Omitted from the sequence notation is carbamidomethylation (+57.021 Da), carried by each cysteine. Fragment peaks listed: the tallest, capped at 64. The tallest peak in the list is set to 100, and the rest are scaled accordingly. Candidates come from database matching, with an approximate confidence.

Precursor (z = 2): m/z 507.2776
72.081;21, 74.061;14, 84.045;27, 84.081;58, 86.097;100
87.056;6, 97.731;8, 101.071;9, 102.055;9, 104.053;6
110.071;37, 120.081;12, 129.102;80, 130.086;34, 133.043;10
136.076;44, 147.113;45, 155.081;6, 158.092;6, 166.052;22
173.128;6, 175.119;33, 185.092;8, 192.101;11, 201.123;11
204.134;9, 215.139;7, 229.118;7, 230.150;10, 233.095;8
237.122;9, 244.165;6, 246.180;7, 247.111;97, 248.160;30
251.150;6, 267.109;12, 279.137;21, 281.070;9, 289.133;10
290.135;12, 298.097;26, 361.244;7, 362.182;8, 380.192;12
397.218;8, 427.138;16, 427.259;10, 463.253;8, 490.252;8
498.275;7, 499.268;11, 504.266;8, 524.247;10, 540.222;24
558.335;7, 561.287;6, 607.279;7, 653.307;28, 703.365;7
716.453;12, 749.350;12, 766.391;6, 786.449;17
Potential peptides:
1) CHELIITK: secure, 99%
Mods: only the fixed ones
Elemental formula: C44H76N12O13S
Monoisotopic mass: 1012.5376 Da
Cleavages seen: 7 of 7
Protein: Protein kinase C epsilon type (Prkce, P16054)
Position in protein: 212-219
Organism: Mus musculus
Precursor neutral mass: 1012.541 Da
Labelled peaks: 86.10 (Imm-L/I), 129.10 (y(1)-H2O), 84.08 (Imm-K-NH3), 147.11 (y(1)), 110.07 (Imm-H), 130.09 (y(1)-NH3), 248.16 (y(2)), 653.31 (b(5)), 84.05 (Imm-E-H2O), 298.10 (b(2)), 540.22 (b(4)), 427.14 (b(3)), 74.06 (Imm-T), 716.45 (y(6)), 380.19 (internal HEL), 230.15 (y(2)-H2O), 133.04 (a(1)), 427.26 (y(7) 2+), 102.06 (Imm-E), 362.18 (internal HEL-H2O), 361.24 (y(3)), 498.28 (precursor-H2O 2+), 766.39 (b(6))

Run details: The sample derives from Mus musculus. Conditions of this sample: material: whole brain; genotype: wild type (Grb2 fl/fl control). The protein sample was treated with trypsin for digestion. Recorded with HCD fragmentation (instrument: Q Exactive Plus).